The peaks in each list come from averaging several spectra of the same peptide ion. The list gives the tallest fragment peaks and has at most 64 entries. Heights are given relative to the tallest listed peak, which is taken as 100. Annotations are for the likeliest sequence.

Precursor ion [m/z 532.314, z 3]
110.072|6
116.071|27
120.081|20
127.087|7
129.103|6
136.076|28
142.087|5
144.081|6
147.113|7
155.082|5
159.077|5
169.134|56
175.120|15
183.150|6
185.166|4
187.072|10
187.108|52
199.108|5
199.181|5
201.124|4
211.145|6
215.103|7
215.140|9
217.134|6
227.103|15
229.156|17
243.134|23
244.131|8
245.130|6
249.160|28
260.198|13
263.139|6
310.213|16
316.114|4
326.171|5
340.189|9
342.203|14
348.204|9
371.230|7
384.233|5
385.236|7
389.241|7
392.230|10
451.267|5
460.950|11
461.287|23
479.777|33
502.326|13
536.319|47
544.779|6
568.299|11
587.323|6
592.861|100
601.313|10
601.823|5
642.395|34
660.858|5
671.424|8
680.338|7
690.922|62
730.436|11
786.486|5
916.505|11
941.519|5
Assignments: [(175.12, "y1"), (451.27, "y8 2+"), (479.78, "y9 2+"), (536.32, "y10 2+"), (592.86, "y11 2+"), (642.40, "y12 2+"), (690.92, "y13 2+"), (460.95, "y13 3+"), (215.10, "b2"), (941.52, "y9-NH3"), (187.11, "a2"), (310.21, "PVI internal")]
Possible identities: {"DVPVILGGIEASLRR": "high"}
Modifications: none
Theoretical neutral mass: 1593.9202 Da
Residues whose order the peaks leave open: D1-V2, G8-R14

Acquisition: The biological source of the sample is Escherichia coli. The experiment used HCD for fragmentation.